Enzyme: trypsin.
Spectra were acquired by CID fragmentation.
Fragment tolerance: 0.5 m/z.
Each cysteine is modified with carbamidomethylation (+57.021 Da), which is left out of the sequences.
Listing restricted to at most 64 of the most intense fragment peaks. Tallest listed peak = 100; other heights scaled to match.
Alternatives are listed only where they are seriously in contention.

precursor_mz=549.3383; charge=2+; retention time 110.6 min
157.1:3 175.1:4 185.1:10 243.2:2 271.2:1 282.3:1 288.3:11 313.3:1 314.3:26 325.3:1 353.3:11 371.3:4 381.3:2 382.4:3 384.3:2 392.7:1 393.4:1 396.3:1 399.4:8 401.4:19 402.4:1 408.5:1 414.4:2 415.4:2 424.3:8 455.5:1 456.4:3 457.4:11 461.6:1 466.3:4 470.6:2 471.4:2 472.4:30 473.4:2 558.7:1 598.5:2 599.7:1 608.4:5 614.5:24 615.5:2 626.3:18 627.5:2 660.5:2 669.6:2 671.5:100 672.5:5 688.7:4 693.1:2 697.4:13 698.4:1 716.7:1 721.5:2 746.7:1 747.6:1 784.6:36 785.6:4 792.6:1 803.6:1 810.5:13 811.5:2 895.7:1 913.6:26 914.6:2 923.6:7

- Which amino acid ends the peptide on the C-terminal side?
  Arginine, symbol R.

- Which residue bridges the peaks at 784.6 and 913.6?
  Gap: 129.0 | Match: glutamate (E) | Residue mass: 129.0

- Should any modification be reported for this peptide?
  No.

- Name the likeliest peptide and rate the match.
  AIEIGAAALIR (confident, 99%)

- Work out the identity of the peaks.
  175.1: y1+ | 185.1: b2+ | 288.3: y2+ | 314.3: b3+ | 384.3: y3-NH3+ | 399.4: a4+ | 401.4: y3+ | 402.4: y3+ isotope | 456.4: a5+ | 457.4: y9++ | 466.3: b5-H2O+ | 472.4: y4+ | 473.4: y4+ isotope | 598.5: a7+ | 608.4: b7-H2O+ | 614.5: y6+ | 615.5: y6+ isotope | 626.3: b7+ | 671.5: y7+ | 672.5: y7+ isotope | 697.4: b8+ | 698.4: b8+ isotope | 784.6: y8+ | 785.6: y8+ isotope | 810.5: b9+ | 811.5: b9+ isotope | 913.6: y9+ | 914.6: y9+ isotope | 923.6: b10+